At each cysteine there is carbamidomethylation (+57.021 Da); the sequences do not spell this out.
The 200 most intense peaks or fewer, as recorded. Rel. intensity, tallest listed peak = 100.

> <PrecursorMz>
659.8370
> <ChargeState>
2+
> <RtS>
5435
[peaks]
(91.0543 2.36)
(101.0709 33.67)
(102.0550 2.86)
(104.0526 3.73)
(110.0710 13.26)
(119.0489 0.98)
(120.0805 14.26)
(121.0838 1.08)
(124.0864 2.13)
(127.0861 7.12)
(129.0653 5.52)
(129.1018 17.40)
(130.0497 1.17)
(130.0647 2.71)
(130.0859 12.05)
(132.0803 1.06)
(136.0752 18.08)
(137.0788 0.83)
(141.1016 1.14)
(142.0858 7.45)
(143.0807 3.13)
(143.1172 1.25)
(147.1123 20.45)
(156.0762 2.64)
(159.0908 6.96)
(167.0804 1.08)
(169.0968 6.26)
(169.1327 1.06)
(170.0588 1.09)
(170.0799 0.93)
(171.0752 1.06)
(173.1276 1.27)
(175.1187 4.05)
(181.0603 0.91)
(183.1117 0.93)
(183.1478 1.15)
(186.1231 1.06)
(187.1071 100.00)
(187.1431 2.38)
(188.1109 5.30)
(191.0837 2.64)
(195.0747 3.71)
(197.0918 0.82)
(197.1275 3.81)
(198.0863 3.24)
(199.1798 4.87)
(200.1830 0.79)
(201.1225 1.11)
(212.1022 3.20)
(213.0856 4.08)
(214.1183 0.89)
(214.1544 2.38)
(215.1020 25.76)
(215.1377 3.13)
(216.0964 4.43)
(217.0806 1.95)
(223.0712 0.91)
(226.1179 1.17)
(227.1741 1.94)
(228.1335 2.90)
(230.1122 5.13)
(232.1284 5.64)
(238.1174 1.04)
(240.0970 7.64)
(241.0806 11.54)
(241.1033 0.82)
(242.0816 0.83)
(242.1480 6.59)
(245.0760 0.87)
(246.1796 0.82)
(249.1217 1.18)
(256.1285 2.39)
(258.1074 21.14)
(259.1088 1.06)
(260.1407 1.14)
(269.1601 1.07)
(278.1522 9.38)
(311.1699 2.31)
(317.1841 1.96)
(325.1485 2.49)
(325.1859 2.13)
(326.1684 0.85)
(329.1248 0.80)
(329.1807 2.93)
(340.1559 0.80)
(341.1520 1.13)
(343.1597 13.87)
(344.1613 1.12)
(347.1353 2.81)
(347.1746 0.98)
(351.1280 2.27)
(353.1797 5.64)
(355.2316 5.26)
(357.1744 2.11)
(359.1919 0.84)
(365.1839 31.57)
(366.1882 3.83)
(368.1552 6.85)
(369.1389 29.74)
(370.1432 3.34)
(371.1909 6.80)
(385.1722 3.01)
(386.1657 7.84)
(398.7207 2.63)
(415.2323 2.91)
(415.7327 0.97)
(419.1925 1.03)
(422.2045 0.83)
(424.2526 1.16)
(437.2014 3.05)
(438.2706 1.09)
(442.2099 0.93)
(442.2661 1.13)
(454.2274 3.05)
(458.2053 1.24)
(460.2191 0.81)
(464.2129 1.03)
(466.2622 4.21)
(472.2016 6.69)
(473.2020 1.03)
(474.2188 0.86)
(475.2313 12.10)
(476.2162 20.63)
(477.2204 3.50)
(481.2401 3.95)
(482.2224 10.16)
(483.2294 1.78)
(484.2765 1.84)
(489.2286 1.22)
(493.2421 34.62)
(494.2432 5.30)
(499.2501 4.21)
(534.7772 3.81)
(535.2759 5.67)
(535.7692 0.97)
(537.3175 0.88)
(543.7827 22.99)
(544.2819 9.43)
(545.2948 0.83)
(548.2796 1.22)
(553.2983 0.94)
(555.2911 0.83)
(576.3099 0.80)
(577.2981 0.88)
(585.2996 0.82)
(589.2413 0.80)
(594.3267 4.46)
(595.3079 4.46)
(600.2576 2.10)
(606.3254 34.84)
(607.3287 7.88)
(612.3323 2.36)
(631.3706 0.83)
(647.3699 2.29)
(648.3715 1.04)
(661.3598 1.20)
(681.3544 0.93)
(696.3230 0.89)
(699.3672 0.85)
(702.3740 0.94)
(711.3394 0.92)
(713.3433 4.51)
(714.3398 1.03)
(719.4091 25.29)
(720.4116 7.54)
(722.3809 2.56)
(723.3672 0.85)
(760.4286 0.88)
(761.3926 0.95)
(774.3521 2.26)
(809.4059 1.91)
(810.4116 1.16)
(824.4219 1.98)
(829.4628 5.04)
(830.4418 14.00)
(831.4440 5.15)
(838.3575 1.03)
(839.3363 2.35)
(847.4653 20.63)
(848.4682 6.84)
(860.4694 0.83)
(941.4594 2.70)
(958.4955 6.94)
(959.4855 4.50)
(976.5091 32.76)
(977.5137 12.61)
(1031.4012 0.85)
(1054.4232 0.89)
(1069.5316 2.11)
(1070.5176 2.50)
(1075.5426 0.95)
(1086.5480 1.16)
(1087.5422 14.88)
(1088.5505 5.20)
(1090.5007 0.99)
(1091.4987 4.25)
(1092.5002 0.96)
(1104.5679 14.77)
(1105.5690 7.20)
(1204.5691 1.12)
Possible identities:
1. DVQEQLIQSMK, probability 0.99
Mods: none; Chemical formula: C55H95N15O20S; Calculated monoisotopic mass: 1317.6599 Da; Precursor mass error: -0.3 ppm; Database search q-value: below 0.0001; Order not shown by the fragments: D1-V2
Fragment assignments:
* 101.0709 = imm Q
* 102.0550 = imm E
* 104.0526 = imm M
* 129.1018 = y1-H2O
* 130.0859 = y1-NH3
* 147.1123 = y1
* 187.1071 = a2
* 188.1109 = a2 M+1
* 197.0918 = b2-H2O
* 198.0863 = int(QS-H2O)
* 199.1798 = int(LI-CO)
* 200.1830 = int(LI-CO) M+1
* 214.1544 = int(QL-CO)
* 215.1020 = b2
* 216.0964 = int(QS)
* 227.1741 = int(LI)
* 228.1335 = int(VQ)
* 230.1122 = int(QE-CO)
* 240.0970 = int(QE-H2O)
* 242.1480 = int(QL)
* 258.1074 = int(QE)
* 259.1088 = int(QE) M+1
* 260.1407 = y2-H2O
* 278.1522 = y2
* 311.1699 = int(IQS-H2O)
* 325.1485 = b3-H2O
* 329.1248 = int(QSM-H2O)
* 329.1807 = int(IQS)
* 343.1597 = b3
* 344.1613 = b3 M+1
* 347.1353 = int(QSM)
* 347.1746 = y3-H2O
* 353.1797 = int(EQL-H2O)
* 355.2316 = int(QLI)
* 357.1744 = int(VQE)
* 365.1839 = y3
* 366.1882 = y3 M+1
* 368.1552 = int(QEQ-H2O)
* 371.1909 = int(EQL)
* 386.1657 = int(QEQ)
* 415.2323 = y7-H2O^2
* 415.7327 = y7-H2O^2 M+1
* 442.2661 = int(LIQS)
* 460.2191 = int(IQSM)
* 472.2016 = b4
* 473.2020 = b4 M+1
* 475.2313 = y4-H2O
* 476.2162 = y4-NH3
* 477.2204 = y4-NH3 M+1
* 484.2765 = int(EQLI)
* 493.2421 = y4
* 494.2432 = y4 M+1
* 499.2501 = int(QEQL)
* 543.7827 = y9-H2O^2
* 544.2819 = y9-H2O^2 M+1
* 600.2576 = b5
* 606.3254 = y5
* 607.3287 = y5 M+1
* 696.3230 = b6-NH3
* 713.3433 = b6
* 719.4091 = y6
* 720.4116 = y6 M+1
* 809.4059 = b7-NH3
* 810.4116 = b7-NH3 M+1
* 829.4628 = y7-H2O
* 830.4418 = y7-NH3
* 831.4440 = y7-NH3 M+1
* 847.4653 = y7
* 848.4682 = y7 M+1
* 958.4955 = y8-H2O
* 959.4855 = y8-NH3
* 976.5091 = y8
* 977.5137 = y8 M+1
* 1086.5480 = y9-H2O
* 1087.5422 = y9-NH3
* 1088.5505 = y9-NH3 M+1
* 1104.5679 = y9
* 1105.5690 = y9 M+1

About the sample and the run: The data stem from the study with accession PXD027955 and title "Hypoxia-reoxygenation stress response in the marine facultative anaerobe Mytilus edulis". This one is from Mytilus edulis. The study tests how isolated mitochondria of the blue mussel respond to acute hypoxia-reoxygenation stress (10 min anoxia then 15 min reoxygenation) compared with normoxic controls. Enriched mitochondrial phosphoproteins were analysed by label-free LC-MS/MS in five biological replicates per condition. Experimental condition: material: digestive gland mitochondria; extract: phosphoprotein enrichment; treatment: normoxic control. Peptides were produced with trypsin as the protease. Instrument: Q Exactive.